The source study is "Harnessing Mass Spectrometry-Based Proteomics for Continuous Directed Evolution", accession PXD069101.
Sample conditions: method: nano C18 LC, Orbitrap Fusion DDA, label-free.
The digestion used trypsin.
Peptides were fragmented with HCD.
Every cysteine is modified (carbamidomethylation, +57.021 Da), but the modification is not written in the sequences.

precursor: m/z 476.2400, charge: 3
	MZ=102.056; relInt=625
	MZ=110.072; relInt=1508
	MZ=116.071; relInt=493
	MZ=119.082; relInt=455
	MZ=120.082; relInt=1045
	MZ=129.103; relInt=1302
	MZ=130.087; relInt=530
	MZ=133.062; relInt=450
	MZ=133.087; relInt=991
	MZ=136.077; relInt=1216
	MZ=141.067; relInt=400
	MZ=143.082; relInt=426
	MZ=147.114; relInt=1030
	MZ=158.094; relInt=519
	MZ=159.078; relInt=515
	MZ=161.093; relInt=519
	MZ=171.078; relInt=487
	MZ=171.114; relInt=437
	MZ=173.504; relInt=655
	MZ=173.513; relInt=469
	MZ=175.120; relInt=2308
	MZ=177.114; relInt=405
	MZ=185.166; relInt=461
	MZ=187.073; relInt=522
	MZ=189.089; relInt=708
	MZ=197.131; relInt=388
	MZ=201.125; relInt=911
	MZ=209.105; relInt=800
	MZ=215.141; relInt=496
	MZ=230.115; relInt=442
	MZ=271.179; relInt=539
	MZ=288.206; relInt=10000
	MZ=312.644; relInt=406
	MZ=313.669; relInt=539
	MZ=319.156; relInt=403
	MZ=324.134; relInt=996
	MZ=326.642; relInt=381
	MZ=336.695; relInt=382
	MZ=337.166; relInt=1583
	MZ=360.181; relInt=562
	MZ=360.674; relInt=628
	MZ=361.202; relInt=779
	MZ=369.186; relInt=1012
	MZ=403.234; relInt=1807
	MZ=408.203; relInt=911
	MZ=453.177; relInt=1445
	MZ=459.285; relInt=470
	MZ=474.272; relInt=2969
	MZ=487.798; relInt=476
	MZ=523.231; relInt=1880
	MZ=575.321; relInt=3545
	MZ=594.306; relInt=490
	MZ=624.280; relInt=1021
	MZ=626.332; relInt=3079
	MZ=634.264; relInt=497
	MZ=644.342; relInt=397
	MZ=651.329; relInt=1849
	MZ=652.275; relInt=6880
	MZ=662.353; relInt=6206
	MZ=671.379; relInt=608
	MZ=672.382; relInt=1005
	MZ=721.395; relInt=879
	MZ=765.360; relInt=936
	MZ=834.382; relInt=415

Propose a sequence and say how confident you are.
AQHADEISTADLR, 99%

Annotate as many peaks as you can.
imm. E	102.056
imm. H	110.072
y1-NH3	158.094
int(AD-CO)	159.078
int(ST-CO)	161.093
int(ST-H2O)	171.078
y1	175.120
int(AD)	187.073
int(ST)	189.089
int(IS)	201.125
int(HA)	209.105
y2-NH3	271.179
y2	288.206
b3-H2O	319.156
int(HAD)	324.134
b6^2+	326.642
b3	337.166
y3	403.234
b4	408.203
int(HADE)	453.177
y4	474.272
b5	523.231
y5	575.321
a6	624.280
b6-H2O	634.264
y6-H2O	644.342
b6	652.275
y6	662.353
b7	765.360
b8-H2O	834.382

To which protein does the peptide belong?
S-adenosylmethionine synthase 2 (SAM2, P19358), residues 196 to 208.

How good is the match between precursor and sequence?
+9.3 ppm, based on a calculated m/z of 476.2355.

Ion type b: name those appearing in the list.
b3, b4, b5, b6 and b7.

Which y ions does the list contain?
y1, y2, y3, y4, y5 and y6.